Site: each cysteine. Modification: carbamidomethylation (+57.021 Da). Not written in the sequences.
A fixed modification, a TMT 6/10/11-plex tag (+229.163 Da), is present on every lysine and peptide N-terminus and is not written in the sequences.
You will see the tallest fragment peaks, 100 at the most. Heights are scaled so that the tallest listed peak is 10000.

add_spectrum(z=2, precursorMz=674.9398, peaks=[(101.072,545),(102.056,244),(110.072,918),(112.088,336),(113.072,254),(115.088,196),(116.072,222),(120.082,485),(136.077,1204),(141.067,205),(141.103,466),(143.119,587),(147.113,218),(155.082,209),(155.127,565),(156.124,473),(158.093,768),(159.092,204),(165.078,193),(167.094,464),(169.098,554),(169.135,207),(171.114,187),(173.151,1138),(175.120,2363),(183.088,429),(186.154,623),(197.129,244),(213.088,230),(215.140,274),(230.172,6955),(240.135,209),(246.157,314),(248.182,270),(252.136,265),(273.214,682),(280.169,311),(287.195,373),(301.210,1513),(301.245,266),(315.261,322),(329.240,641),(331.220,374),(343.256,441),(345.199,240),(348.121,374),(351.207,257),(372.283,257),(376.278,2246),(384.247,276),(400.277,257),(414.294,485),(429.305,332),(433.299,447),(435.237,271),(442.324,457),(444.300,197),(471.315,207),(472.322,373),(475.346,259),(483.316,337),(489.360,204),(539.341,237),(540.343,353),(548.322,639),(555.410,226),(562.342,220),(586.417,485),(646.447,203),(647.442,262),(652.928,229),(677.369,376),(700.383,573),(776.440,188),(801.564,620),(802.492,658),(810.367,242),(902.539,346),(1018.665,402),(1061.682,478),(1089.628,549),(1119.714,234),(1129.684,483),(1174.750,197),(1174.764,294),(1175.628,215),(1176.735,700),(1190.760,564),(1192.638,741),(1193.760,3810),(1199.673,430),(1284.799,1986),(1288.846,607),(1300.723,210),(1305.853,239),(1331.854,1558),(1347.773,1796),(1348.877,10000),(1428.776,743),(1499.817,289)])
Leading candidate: TLKPYLR 90%
Mods: only the fixed ones; Chemical formula: C58[13C]8H111N13[15N]2O14; Theoretical neutral mass: 1347.8644 Da; Bond coverage: 5 of 6; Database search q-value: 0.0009; Species: Cupriavidus necator; Order not shown by the fragments: P4-Y5
Matched peaks:
mz,ion
1348.877,precursor
230.172,intact tag
175.120,y1
136.077,imm. Y
158.093,y1-NH3
548.322,y4
801.564,b3
1061.682,b5
1018.665,y6
331.220,b1
112.088,imm. R-NH3
1174.764,b6
444.300,b2

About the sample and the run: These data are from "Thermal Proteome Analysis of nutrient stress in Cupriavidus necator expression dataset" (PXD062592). Taxon: Cupriavidus necator H16. Protease used: trypsin. Instrument: Q Exactive. Processing: isotope clusters collapsed and converted to charge 1; other peaks left as measured.